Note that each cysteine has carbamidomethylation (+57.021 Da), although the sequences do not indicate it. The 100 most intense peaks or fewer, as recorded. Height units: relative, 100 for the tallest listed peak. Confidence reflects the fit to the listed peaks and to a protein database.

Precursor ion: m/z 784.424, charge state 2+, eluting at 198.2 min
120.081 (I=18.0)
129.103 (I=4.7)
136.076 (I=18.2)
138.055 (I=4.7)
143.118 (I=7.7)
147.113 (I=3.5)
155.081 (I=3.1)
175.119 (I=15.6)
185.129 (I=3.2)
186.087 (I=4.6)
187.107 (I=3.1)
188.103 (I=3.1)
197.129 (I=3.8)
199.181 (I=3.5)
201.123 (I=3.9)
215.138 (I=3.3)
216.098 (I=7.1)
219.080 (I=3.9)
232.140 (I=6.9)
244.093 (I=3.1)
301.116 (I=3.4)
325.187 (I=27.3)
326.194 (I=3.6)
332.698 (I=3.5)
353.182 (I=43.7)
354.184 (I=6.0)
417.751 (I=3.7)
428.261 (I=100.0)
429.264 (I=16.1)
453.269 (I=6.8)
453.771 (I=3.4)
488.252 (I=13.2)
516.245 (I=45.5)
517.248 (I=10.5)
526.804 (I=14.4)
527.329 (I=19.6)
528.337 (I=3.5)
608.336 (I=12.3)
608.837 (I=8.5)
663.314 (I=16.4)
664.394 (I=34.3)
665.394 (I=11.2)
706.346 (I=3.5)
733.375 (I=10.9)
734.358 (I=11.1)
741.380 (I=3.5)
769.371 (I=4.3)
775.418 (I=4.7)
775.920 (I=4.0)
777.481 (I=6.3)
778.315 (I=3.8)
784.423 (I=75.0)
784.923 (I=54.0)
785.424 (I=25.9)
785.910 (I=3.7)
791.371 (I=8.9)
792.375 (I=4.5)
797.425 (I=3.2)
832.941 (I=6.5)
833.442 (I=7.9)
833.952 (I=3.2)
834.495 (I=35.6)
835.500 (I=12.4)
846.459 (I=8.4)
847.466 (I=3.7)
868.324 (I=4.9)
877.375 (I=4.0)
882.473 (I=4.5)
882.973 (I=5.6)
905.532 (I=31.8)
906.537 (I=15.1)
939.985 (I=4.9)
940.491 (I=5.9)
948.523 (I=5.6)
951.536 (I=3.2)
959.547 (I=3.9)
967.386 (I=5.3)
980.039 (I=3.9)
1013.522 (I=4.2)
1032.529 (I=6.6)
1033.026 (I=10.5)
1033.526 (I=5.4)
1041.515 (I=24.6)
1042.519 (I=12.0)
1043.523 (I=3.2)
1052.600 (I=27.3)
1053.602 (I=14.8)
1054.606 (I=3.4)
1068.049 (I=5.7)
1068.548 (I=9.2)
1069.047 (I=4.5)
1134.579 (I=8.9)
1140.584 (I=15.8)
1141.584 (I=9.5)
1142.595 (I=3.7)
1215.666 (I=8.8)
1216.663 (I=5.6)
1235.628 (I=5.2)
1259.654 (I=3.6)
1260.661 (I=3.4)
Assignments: immonium F = 120.081 | immonium Y = 136.076 | a2 = 155.081 | y1 = 175.119 | VP internal = 197.129 | y2 = 232.140 | a4 = 325.187 | b4 = 353.182 | b4 iso1 = 354.184 | y8^2+ = 417.751 | y4 = 428.261 | y4 iso1 = 429.264 | y9^2+ = 453.269 | y9^2+ iso1 = 453.771 | a5 = 488.252 | b5 = 516.245 | b5 iso1 = 517.248 | y10^2+ = 526.804 | y5 = 527.329 | y5 iso1 = 528.337 | y11^2+ = 608.336 | y11^2+ iso1 = 608.837 | b6 = 663.314 | y6 = 664.394 | y6 iso1 = 665.394 | b7 = 734.358 | p-H2O^2+ = 775.418 | p-H2O^2+ iso1 = 775.920 | y7 = 777.481 | p^2+ = 784.423 | p^2+ iso1 = 784.923 | p^2+ iso2 = 785.424 | b8 = 791.371 | b8 iso1 = 792.375 | y8 = 834.495 | y8 iso1 = 835.500 | y9 = 905.532 | y9 iso1 = 906.537 | a10 = 1013.522 | b10 = 1041.515 | b10 iso1 = 1042.519 | b10 iso2 = 1043.523 | y10 = 1052.600 | y10 iso1 = 1053.602 | y10 iso2 = 1054.606 | b11 = 1140.584 | b11 iso1 = 1141.584 | b11 iso2 = 1142.595 | y11 = 1215.666 | y11 iso1 = 1216.663
Best candidate: [-17.0265]-QAGLYFAGIHVPVGR - 0.99
Formula: C74H110N20O18; Calculated mass: 1566.8307 Da; Matched intensity: 78%

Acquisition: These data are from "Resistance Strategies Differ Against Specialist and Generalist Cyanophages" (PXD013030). Digest: trypsin. Instrument and fragmentation method: Q Exactive, HCD.